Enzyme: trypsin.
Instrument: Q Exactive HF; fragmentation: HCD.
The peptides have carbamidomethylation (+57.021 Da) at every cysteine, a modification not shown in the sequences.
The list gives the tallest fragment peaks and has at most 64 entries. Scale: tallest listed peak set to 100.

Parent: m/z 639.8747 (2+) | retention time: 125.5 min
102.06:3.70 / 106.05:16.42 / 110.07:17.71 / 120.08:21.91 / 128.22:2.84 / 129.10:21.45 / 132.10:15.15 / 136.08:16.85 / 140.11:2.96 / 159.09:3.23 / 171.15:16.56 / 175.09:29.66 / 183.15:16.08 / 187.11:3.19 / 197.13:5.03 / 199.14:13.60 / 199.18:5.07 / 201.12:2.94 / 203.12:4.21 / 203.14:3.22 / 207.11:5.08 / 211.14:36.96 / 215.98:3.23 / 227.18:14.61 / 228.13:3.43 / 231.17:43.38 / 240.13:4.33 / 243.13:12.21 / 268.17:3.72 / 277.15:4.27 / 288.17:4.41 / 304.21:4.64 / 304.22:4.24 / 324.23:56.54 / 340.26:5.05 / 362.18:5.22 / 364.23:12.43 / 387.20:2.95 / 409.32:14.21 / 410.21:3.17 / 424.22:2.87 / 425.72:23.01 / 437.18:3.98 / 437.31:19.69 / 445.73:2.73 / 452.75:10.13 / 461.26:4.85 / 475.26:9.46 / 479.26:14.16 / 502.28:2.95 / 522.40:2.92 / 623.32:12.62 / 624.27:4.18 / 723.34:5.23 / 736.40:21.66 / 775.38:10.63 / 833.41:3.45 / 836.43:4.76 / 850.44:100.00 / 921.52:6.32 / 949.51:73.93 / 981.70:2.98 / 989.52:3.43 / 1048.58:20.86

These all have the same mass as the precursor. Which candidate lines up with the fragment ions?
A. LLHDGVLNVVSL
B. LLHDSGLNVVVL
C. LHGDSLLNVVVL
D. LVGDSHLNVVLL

Choice B, LLHDSGLNVVVL. Totals of matched b and y ions: 4 for A, 12 for B, 9 for C and 2 for D.

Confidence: 0.99
What each peak is:
110.07: immonium H
132.10: y(1)
171.15: int. VV-CO
199.14: int. VV
199.18: a(2)
227.18: b(2)
228.13: int. LN
231.17: y(2)
364.23: b(3)
425.72: b(8)++
475.26: b(9)++
479.26: b(4)
623.32: b(6)
736.40: b(7)
833.41: b(8)-NH3
850.44: b(8)
921.52: a(9)
949.51: b(9)
1048.58: b(10)